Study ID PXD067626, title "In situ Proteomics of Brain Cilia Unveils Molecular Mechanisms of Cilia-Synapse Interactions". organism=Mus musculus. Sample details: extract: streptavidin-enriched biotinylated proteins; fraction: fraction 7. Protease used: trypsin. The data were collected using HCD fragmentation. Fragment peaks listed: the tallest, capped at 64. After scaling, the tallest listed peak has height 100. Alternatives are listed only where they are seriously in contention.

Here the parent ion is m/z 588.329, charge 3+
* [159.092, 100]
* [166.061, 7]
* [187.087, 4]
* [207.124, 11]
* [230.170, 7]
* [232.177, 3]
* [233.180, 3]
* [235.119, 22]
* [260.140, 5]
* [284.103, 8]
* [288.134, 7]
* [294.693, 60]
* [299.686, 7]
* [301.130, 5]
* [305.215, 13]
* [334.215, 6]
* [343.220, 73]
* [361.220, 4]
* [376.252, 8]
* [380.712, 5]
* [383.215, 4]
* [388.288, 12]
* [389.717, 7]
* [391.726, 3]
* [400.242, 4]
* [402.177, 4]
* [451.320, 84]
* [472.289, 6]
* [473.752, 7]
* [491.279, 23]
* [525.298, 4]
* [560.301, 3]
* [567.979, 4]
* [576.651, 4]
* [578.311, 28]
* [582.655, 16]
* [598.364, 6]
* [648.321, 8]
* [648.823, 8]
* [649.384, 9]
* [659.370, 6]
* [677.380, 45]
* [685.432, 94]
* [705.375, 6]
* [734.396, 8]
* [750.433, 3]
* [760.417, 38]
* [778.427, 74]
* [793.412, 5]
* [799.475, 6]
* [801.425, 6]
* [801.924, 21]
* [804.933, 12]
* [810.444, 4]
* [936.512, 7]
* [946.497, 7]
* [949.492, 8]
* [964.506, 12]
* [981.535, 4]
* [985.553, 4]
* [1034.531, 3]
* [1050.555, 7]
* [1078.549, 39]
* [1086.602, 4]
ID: [TMTpro]-AN[Deamidated]SVTWNPHK[TMTpro]
Est. probability: 99%
Lower-ranked matches: none in contention
Modifications: a TMTpro tag on the N-terminus, deamidation on N2 and a TMTpro tag on K10
Chemical formula: C67[13C]14H125N17[15N]4O22
Theoretical neutral mass: 1761.9659 Da
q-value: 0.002
Stretches of unproven order: none
Fragment assignments:
ion	m/z
y1	451.320
y2^2+	294.693
y3	685.432
y3^2+	343.220
y4	799.475
y4^2+	400.242
y5	985.553
y6	1086.602
b1	376.252
b2	491.279
b3	578.311
b4	677.380
b5	778.427
b6	964.506
b7	1078.549
y4-NH3^2+	391.726
b3-H2O	560.301
b4-H2O	659.370
b5-H2O	760.417
b6-H2O	946.497
b9-NH3^2+	648.321
a4	649.384
a5	750.433
a6	936.512
a7	1050.555
p-NH3^3+	582.655
int(PH-CO)	207.124
int(PH)	235.119
int(TW-CO)	260.140
int(TW)	288.134
int(WN)	301.130
int(TWN)	402.177
imm W	159.092
tag ion	305.215
b9-NH3^2+ iso1	648.823